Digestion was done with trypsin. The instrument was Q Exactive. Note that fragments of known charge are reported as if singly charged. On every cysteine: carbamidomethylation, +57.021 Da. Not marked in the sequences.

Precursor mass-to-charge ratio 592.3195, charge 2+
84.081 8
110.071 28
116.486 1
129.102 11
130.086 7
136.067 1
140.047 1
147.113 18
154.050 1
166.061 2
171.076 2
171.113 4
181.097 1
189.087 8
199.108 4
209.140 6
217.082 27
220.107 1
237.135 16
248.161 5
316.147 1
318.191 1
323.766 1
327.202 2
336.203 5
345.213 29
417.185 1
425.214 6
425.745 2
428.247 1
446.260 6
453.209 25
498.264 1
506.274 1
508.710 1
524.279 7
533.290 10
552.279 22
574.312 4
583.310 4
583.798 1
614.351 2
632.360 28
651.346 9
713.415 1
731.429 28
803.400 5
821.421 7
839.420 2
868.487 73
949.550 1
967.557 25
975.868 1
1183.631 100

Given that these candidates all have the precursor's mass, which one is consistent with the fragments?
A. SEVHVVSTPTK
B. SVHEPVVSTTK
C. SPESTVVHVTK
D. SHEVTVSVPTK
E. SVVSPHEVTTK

SEVHVVSTPTK, listed as A. b and y ions matched in the spectrum: 15 for A, 4 for B, 2 for C, 6 for D and 2 for E.

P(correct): 0.99
What each peak is: {"147.113": "y1", "248.161": "y2", "345.213": "y3", "446.260": "y4", "533.290": "y5", "632.360": "y6", "731.429": "y7", "868.487": "y8", "967.557": "y9", "217.082": "b2", "316.147": "b3", "453.209": "b4", "552.279": "b5", "651.346": "b6", "839.420": "b8", "129.102": "y1-H2O", "130.086": "y1-NH3", "327.202": "y3-H2O", "428.247": "y4-H2O", "614.351": "y6-H2O", "713.415": "y7-H2O", "425.745": "y8-H2O^2", "949.550": "y9-H2O", "821.421": "b8-H2O", "189.087": "a2", "425.214": "a4", "524.279": "a5", "583.310": "prec-H2O^2", "1183.631": "prec", "171.113": "internal-TP-CO", "181.097": "internal-TP-H2O", "199.108": "internal-TP", "209.140": "internal-VH-CO", "237.135": "internal-VH", "336.203": "internal-VHV", "84.081": "imm. K-NH3", "110.071": "imm. H"}